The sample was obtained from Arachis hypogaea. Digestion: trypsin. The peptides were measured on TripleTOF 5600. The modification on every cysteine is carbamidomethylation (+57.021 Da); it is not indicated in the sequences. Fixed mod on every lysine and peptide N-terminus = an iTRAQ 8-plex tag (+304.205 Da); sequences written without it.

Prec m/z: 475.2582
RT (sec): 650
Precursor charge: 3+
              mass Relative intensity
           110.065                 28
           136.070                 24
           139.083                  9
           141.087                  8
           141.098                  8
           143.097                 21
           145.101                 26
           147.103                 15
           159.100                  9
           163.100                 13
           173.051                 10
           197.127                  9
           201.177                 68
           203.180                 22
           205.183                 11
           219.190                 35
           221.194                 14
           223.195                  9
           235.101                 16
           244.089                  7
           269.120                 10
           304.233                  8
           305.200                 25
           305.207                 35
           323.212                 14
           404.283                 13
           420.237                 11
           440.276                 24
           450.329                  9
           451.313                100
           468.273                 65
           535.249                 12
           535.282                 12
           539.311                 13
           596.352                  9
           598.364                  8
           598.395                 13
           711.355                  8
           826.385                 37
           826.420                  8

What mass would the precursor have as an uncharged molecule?
1422.753 Da; that is (m/z − 1.00728) times 3.

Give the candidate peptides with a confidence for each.
YAGN(+0.98)DFK
P(correct): 98%

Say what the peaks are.
451.31 is y1, 468.27 is b1, 826.39 is b5, 440.28 is a1, 539.31 is b2, 711.36 is b4, 244.09 is int. AGN(+0.98)

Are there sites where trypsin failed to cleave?
No, none.